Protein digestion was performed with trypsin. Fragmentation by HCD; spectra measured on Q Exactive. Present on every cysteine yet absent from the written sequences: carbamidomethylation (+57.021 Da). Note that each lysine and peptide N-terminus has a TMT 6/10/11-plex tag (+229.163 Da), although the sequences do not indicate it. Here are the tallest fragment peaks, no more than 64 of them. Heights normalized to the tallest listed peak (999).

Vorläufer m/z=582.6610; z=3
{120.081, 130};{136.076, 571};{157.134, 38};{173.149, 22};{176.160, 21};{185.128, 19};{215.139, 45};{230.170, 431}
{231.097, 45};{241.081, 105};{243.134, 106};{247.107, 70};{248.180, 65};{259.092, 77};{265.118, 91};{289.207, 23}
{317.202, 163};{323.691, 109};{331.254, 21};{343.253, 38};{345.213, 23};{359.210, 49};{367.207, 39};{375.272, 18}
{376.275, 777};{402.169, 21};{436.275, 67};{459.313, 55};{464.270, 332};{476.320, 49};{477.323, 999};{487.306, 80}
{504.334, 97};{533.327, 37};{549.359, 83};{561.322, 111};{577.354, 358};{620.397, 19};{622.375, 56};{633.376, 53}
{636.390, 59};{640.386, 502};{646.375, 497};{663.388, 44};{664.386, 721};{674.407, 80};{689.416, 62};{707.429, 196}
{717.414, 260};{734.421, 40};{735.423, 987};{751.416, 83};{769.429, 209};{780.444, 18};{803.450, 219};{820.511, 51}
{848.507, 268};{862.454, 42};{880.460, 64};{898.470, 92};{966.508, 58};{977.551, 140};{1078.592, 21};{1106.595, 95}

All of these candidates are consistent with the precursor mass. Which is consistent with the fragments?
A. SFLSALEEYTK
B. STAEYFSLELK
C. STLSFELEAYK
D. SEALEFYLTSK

Best fit: A
Compare the matched b and y ions: 13 for A, 2 for B, 2 for C and 2 for D.

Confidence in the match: firm
Assigned peaks: imm(F) = 120.08, imm(Y) = 136.08, int AL-28 = 157.13, int AL = 185.13, int LE-28 = 215.14, intact tag = 230.17, int EE-28 = 231.10, int EE-18 = 241.08, int LE = 243.13, int YT-18 = 247.11, int EE = 259.09, int YT = 265.12, a1 = 289.21, b1 = 317.20, y1 = 376.28, a2 = 436.28, y2-18 = 459.31, b2 = 464.27, y2 = 477.32, a3 = 549.36, b3 = 577.35, y3-18 = 622.38, a4 = 636.39, y3 = 640.39, b4-18 = 646.38, b4 = 664.39, a5 = 707.43, b5-18 = 717.41, b5 = 735.42, y4-18 = 751.42, y4 = 769.43, a6 = 820.51, b6 = 848.51, y5-18 = 880.46, y5 = 898.47, b7 = 977.55, a8 = 1078.59, b8 = 1106.60